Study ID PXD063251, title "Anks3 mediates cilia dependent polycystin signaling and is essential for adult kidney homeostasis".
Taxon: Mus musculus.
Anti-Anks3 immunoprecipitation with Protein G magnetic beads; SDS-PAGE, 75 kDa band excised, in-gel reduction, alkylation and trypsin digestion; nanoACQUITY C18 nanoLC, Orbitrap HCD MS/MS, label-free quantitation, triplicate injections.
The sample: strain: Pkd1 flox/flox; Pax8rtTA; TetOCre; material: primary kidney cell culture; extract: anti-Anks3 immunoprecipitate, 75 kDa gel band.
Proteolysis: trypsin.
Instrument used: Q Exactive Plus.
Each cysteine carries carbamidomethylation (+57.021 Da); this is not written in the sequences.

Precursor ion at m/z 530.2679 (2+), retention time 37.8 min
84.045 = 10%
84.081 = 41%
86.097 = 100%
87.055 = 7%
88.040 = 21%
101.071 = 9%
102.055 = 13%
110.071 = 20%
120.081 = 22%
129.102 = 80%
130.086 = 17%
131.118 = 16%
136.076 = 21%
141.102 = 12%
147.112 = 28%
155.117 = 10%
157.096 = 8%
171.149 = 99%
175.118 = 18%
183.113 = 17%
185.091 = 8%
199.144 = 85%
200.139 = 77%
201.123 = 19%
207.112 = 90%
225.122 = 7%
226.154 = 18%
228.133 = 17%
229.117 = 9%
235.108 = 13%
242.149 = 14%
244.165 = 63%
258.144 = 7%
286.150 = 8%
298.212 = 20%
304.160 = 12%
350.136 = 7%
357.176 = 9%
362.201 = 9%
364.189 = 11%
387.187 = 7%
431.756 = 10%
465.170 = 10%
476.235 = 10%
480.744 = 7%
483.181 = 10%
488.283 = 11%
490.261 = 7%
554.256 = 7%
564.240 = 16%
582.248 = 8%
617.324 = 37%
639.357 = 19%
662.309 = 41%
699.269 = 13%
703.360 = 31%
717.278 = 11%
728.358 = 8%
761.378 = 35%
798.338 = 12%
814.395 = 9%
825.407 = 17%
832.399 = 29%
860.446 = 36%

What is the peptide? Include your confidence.
#1 NIEVQAEEK (0.95)

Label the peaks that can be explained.
84.045 (imm. E-H2O) | 84.081 (imm. K-NH3) | 86.097 (imm. L/I) | 87.055 (a1) | 101.071 (imm. Q) | 102.055 (imm. E) | 129.102 (y1-H2O) | 130.086 (y1-NH3) | 147.112 (y1) | 200.139 (a2) | 228.133 (b2) | 258.144 (y2-H2O) | 357.176 (b3) | 387.187 (y3-H2O) | 476.235 (y4) | 703.360 (y6) | 814.395 (y7-H2O) | 832.399 (y7)
Probable co-eluting peptide: VVVVGDQSAGK, 2+, precursor 529.80. Ions: 199.144 (b2) | 298.212 (b3) | 362.201 (y4) | 490.261 (y5) | 662.309 (y7) | 761.378 (y8) | 860.446 (y9)